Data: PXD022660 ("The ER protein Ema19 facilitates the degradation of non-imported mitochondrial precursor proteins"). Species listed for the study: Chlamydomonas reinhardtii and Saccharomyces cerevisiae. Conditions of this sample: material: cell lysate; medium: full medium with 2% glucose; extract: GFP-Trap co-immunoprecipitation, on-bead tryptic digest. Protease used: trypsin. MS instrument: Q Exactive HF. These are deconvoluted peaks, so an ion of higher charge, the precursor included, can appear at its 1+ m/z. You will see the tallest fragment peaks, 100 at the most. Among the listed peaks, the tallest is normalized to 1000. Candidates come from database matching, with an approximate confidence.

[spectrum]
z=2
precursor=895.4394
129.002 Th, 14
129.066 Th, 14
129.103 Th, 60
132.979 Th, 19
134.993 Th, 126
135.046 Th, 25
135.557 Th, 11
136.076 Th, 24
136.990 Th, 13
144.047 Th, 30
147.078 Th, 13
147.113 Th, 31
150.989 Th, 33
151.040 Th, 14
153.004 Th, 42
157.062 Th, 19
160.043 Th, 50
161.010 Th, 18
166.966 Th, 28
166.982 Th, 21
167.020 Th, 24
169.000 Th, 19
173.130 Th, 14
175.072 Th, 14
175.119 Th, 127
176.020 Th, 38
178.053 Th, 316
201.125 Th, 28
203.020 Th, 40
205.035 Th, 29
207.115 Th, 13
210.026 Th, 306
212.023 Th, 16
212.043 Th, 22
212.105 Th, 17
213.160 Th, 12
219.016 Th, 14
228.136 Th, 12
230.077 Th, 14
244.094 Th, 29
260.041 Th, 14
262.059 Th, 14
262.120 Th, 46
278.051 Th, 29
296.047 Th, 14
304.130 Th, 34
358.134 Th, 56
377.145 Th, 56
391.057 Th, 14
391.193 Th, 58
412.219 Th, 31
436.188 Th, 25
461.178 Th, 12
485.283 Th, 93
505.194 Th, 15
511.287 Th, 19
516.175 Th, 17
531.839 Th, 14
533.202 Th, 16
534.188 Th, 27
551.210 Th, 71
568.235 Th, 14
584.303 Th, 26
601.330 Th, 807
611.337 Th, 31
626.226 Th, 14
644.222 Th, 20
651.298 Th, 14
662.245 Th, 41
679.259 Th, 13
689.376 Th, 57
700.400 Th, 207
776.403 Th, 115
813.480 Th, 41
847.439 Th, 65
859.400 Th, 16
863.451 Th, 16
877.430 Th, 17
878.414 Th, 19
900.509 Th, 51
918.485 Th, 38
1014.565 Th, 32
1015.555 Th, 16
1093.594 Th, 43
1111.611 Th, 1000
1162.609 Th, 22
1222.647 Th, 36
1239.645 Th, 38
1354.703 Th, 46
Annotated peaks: 175.119 is y1 | 391.193 is y3 | 601.330 is y5 | 700.400 is y6 | 813.480 is y7 | 900.509 is y8 | 1014.565 is y9 | 1111.611 is y10 | 1239.645 is y11 | 1354.703 is y12 | 175.072 is b2 | 436.188 is b4 | 551.210 is b5 | 679.259 is b6 | 584.303 is y5-NH3 | 1093.594 is y10-H2O | 1222.647 is y11-NH3 | 611.337 is y11-H2O^2+ | 157.062 is b2-H2O | 304.130 is b3-H2O | 533.202 is b5-H2O | 534.188 is b5-NH3 | 662.245 is b6-NH3 | 147.078 is a2 | 173.130 is int SI-CO | 201.125 is int SI | 212.105 is int PN | 213.160 is int IV | 230.077 is int ND | 244.094 is int DQ | 262.120 is int FN | 358.134 is int NDQ | 377.145 is int FND | 412.219 is int PNSI | 511.287 is int PNSIV
Hits:
1. SSFNDQPNSIVPISER	0.99
Modified residues: none; Calculated mass: 1788.8642 Da; Mass error: +0.0 ppm; Explained intensity: 60%; Bond coverage: 11 of 15; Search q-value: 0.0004; Protein's organism: Saccharomyces cerevisiae